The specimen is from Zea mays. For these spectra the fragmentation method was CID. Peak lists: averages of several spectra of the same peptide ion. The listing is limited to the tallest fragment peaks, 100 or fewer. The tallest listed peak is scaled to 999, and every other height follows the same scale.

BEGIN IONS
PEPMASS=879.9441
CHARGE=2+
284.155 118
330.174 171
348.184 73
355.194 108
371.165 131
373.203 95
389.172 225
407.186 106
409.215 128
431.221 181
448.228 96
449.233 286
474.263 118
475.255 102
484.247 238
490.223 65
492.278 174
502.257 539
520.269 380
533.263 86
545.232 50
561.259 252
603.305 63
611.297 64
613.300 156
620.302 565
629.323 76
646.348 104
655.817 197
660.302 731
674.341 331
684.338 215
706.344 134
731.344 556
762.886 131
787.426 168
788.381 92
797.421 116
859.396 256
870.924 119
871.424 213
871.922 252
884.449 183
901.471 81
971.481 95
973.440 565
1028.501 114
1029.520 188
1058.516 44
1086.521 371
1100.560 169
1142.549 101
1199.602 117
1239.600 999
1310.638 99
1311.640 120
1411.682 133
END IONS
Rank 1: FSITAPNGSSIAGFYAR
Estimated confidence: 99%
Modified residues: none; Explained intensity: 53%; Backbone bonds with an ion: 12 of 16
Ion assignments:
1239.60: y12
620.30: y12++
502.26: b5-H2O
520.27: b5
449.23: b4
871.92: p-NH3++ isotope
684.34: y6
871.42: p-NH3++
655.82: y13++
884.45: y8
431.22: b4-H2O
492.28: a5
330.17: b3-H2O
613.30: y5
706.34: y14++
1411.68: y14
762.89: y15++
409.22: y3
1311.64: y13 isotope
870.92: p-H2O++
797.42: y7
1028.50: y10
1142.55: y11
1310.64: y13
971.48: y9
373.20: int. SITA
788.38: b8
348.18: b3
611.30: y12-H2O++
1058.52: b11-NH3